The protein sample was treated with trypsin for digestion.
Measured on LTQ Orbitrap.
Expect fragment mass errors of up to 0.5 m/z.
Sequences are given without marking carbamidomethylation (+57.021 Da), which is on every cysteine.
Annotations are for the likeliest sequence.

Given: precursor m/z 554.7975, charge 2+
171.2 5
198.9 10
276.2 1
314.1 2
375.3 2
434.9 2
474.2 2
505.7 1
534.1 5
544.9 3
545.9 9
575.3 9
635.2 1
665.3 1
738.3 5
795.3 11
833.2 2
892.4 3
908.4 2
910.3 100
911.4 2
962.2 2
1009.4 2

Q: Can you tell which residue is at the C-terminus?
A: Lysine [K].

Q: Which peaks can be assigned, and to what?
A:
474.2 y4
575.3 y5
738.3 y6
795.3 y7
910.3 y8
198.9 b2
314.1 b3
534.1 b5
635.2 b6
962.2 b9
892.4 y8-18
171.2 a2
545.9 prec-18^2
911.4 y8 isotope

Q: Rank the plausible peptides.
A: VVDGYTVVEK, probability 99%

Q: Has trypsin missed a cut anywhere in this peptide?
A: None were missed.

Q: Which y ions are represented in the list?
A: y4, y5, y6, y7 and y8.

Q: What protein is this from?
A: Peptidyl-prolyl cis-trans isomerase (Os09g0571400, A3C1Q8), residues 141 to 150.

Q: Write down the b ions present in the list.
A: b2, b3, b5, b6 and b9.